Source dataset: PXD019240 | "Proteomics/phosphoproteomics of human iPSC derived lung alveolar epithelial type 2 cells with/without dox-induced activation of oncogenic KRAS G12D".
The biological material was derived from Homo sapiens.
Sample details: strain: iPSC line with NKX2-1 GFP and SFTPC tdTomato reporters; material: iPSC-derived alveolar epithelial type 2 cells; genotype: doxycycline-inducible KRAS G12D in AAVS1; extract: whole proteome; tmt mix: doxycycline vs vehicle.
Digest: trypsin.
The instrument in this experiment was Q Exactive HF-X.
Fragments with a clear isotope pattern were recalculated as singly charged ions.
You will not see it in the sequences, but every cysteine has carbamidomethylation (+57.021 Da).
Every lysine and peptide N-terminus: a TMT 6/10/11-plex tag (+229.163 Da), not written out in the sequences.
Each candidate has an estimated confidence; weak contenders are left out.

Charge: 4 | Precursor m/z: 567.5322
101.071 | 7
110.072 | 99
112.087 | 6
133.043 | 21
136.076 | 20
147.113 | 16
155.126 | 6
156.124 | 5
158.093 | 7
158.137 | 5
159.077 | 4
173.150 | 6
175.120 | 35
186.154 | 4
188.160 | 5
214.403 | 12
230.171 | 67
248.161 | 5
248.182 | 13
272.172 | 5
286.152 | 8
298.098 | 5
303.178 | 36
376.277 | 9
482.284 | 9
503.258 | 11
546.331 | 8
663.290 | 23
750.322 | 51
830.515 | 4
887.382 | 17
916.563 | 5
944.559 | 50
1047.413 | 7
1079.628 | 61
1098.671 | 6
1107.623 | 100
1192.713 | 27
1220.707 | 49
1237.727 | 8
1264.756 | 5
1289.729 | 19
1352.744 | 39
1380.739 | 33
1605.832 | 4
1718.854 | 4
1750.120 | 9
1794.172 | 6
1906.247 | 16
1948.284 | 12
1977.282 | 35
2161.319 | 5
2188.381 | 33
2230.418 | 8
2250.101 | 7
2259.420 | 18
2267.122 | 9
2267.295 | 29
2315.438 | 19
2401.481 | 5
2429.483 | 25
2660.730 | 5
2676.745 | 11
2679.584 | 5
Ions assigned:
| m/z | ion |
|---|---|
| 175.12 | y1+ |
| 303.18 | y2+ |
| 503.26 | y4+ |
| 663.29 | y5+ |
| 750.32 | y6+ |
| 887.38 | y7+ |
| 1047.41 | y8+ |
| 830.52 | b3+ |
| 944.56 | b5+ |
| 1107.62 | b6+ |
| 1220.71 | b7+ |
| 1380.74 | b8+ |
| 158.09 | y1-NH3+ |
| 286.15 | y2-NH3+ |
| 916.56 | a5+ |
| 1079.63 | a6+ |
| 1192.71 | a7+ |
| 1352.74 | a8+ |
| 2267.12 | p+ |
| 298.10 | internal CH |
| 101.07 | imm. Q |
| 110.07 | imm. H |
| 112.09 | imm. R-NH3 |
| 133.04 | imm. C(cam) |
| 136.08 | imm. Y |
| 230.17 | tag ion |
Matches:
#1 ENKGGYLCHSCAEQR [99%]
Mods: only the fixed ones; Calculated monoisotopic mass: 2266.0989 Da; Matched intensity: 66%; Backbone bonds with an ion: 10 of 14; Species: Homo sapiens; Residues the ladder does not order: E1-K3, A12-E13